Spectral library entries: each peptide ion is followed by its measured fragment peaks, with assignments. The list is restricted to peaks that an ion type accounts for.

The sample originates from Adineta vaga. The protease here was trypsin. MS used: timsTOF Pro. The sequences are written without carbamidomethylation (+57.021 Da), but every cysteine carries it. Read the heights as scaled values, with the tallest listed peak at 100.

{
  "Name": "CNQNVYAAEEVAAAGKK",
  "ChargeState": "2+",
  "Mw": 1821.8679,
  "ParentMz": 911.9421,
  "peaks": [[275.0811,18,"b_2"],[403.1401,23,"b_3"],[474.3031,42,"y_5"],[500.1573,26,"b_4-17"],[517.1810,80,"b_4"],[545.3419,49,"y_6"],[599.2203,48,"b_5-17"],[616.2500,82,"b_5"],[644.4050,30,"y_7"],[762.2951,17,"b_6-17"],[773.4528,44,"y_8"],[774.9005,27,"y_15(2+)"],[779.3158,22,"b_6"],[850.3584,17,"b_7"],[902.4946,28,"y_9"],[903.4346,74,"p-17(2+)"],[903.9300,90,"p-17(2+) M+1"],[921.3906,16,"b_8"],[973.5272,49,"y_10"],[1044.5698,100,"y_11"],[1207.6338,57,"y_12"],[1420.7482,28,"y_14"]]
}
Conf.: firm

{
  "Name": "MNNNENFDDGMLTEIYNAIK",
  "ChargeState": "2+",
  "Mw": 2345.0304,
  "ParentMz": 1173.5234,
  "peaks": [[260.1957,7,"y_2"],[331.2353,13,"y_3"],[445.2817,37,"y_4"],[474.1747,9,"b_4"],[586.1956,10,"b_5-17"],[603.2216,39,"b_5"],[608.3414,100,"y_5"],[721.4315,35,"y_6"],[847.3077,15,"b_7-17"],[850.4660,33,"y_7"],[951.5131,21,"y_8"],[993.9547,8,"y_17(2+)"],[1050.9762,8,"y_18(2+)"],[1064.6084,20,"y_9"],[1165.0134,59,"p-17(2+)"]]
}
Conf.: firm